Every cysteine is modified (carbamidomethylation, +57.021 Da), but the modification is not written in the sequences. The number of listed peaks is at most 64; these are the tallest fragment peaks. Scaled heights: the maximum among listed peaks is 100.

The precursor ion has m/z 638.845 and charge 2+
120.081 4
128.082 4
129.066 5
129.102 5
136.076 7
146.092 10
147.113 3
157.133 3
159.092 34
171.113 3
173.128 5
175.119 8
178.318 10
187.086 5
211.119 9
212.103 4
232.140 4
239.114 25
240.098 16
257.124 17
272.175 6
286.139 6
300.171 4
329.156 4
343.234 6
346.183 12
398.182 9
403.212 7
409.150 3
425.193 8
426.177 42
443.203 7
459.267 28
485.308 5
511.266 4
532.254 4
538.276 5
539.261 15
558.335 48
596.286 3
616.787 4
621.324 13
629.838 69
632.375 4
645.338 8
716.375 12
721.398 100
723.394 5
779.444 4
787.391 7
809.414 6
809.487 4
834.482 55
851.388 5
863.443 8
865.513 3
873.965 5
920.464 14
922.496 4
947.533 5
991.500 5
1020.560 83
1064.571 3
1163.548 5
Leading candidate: QQWLYVINGR [moderate]; or QQWLYVLNGR [very low]
Neutral mass: 1275.675 Da
Ion assignments for the first candidate:
175.119 → y1
232.140 → y2
346.183 → y3
459.267 → y4
558.335 → y5
721.398 → y6
834.482 → y7
1020.560 → y8
257.124 → b2
443.203 → b3
329.156 → y3-NH3
239.114 → b2-H2O
240.098 → b2-NH3
425.193 → b3-H2O
426.177 → b3-NH3
538.276 → b4-H2O
539.261 → b4-NH3
629.838 → precursor-H2O²⁺
272.175 → WL-CO internal
300.171 → WL internal
136.076 → imm Y
159.092 → imm W

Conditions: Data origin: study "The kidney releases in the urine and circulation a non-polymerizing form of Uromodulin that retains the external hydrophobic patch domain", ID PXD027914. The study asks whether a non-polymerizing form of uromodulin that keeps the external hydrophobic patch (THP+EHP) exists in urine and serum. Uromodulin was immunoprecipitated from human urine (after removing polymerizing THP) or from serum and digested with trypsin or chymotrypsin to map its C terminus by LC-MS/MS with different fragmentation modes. Sample conditions: organism: Homo sapiens; method: Orbitrap Fusion Lumos, trypsin digest, EThcD. The peptides result from digestion with trypsin. These are HCD spectra.